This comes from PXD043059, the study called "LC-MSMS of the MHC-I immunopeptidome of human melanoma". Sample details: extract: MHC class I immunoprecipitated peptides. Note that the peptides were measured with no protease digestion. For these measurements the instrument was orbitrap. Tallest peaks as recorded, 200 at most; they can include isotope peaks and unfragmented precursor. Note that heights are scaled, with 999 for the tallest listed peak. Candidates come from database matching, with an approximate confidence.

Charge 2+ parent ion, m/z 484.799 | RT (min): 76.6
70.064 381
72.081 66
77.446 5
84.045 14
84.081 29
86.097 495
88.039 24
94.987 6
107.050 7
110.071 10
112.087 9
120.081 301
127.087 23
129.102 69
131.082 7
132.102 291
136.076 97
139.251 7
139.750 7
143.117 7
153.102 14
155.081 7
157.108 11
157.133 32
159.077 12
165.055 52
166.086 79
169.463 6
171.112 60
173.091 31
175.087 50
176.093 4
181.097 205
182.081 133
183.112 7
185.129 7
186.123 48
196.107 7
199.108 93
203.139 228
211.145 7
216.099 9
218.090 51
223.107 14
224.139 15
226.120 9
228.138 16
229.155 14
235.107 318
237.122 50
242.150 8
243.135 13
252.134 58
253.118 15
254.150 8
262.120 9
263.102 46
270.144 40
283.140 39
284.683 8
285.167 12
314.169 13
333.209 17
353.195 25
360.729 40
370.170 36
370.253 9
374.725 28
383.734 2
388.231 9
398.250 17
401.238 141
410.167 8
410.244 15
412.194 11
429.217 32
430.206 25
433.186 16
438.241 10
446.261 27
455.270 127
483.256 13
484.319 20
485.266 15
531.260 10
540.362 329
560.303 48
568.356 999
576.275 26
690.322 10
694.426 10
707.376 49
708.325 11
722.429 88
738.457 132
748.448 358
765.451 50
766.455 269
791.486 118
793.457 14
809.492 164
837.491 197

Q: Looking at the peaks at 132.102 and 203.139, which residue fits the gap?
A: Taking the difference yields 71.037, in agreement with alanine (A), residue mass 71.037.

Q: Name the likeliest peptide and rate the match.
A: RQLGLPTAL (prob. 0.99)

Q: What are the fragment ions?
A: {"70.064": "imm(P)", "84.045": "imm(Q-17)", "86.097": "imm(L/I)", "112.087": "imm(R-17)", "132.102": "y1", "143.117": "LG-28 internal", "155.081": "TA-18 internal", "171.112": "LG internal", "173.091": "TA internal", "181.097": "PT-18 internal", "185.129": "y2-18", "199.108": "PT internal", "203.139": "y2", "211.145": "LP internal", "228.138": "b4^2", "242.150": "QL internal", "252.134": "PTA-18 internal", "270.144": "PTA internal", "284.683": "b5^2", "285.167": "b2", "333.209": "b6^2", "370.253": "a3", "374.725": "b7-18^2", "383.734": "b7^2", "398.250": "b3", "401.238": "y4", "410.244": "b8-18^2", "438.241": "b4-17", "455.270": "b4", "540.362": "a5", "568.356": "b5", "738.457": "a7", "748.448": "b7-18", "766.455": "b7", "809.492": "a8", "837.491": "b8"}

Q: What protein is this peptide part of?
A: mRNA turnover protein 4 homolog (MRTO4, Q9UKD2), residues 154 to 162.

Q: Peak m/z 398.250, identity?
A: m/z 398.250 is b3: the first 3 residues (RQL), charge 1+.